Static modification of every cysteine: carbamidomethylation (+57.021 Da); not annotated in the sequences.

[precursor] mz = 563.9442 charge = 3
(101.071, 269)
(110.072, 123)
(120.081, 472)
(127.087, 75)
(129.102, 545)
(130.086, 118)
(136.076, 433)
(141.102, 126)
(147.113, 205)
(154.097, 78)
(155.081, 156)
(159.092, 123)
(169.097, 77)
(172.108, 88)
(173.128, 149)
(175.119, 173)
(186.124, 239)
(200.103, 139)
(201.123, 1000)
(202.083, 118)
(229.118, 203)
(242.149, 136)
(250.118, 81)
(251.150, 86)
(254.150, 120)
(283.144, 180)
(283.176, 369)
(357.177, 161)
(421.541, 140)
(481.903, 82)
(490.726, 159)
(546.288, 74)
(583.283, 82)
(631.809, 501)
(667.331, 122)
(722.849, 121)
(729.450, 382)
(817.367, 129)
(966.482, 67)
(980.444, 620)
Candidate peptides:
#1 DIQAPGKPQCFCLR | 0.90
Elemental formula: C72H116N22O21S2; Calculated mass: 1688.8127 Da; Precursor mass error: -1.1 ppm; Bond coverage: 6 of 13; Taxon: Mus musculus; Observed mass: 1688.811 Da; Order not fixed by the main ion series: D1-I2, G6-K7, P8-L13
Annotated peaks:
mz,ion
175.119,y1
980.444,y7
490.726,y7++
583.283,y9++
631.809,y10++
667.331,y11++
229.118,b2
357.177,b3
722.849,y12-NH3++
201.123,a2
127.087,internal PG-CO
141.102,internal AP-CO
155.081,internal PG
169.097,internal AP
172.108,internal QA-CO
186.124,internal GK
200.103,internal QA
242.149,internal IQ
283.176,internal PGK
101.071,immonium Q
120.081,immonium F

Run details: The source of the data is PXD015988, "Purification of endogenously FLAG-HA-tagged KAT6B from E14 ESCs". The sample was taken from Mus musculus. For digestion, trypsin was used. MS instrument: Orbitrap Fusion Lumos | fragmentation: HCD.